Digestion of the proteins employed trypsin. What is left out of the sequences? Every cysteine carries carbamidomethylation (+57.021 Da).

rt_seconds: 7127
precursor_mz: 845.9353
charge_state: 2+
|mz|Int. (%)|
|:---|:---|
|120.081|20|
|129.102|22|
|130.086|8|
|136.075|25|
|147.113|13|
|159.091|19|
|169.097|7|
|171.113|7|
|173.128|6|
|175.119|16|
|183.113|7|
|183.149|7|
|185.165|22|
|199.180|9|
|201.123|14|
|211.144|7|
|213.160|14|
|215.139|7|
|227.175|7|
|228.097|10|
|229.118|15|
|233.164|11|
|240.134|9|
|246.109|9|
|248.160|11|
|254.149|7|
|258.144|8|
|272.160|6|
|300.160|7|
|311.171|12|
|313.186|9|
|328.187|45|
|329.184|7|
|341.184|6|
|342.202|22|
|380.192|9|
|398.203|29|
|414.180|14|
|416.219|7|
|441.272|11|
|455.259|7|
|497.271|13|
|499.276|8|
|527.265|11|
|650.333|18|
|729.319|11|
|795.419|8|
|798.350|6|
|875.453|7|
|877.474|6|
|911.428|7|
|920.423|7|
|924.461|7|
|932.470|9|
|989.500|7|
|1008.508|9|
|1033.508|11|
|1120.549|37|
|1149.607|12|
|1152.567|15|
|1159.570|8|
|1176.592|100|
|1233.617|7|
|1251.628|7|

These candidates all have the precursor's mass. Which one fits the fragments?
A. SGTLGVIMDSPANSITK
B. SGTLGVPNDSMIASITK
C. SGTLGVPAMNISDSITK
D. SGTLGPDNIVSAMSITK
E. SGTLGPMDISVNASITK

Candidate C: SGTLGVPAMNISDSITK. Matches among the b and y ions: 6 for A, 5 for B, 8 for C, 4 for D and 4 for E.

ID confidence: firm, 99%
Assignments: y11 = 1176.592 | b5-H2O = 398.203 | y1-H2O = 129.102 | y6 = 650.333 | int(PAMN) = 414.180 | y1 = 147.113 | b6-H2O = 497.271 | y2 = 248.160 | int(PAMNI) = 527.265 | b3-H2O = 228.097 | b3 = 246.109 | y9 = 1008.508 | y1-NH3 = 130.086 | y11-NH3 = 1159.570 | b5 = 416.219 | int(GVP) = 254.149 | b10-NH3 = 911.428 | int(GTLG) = 329.184 | int(GTL) = 272.160 | b4-H2O = 341.184 | y8 = 877.474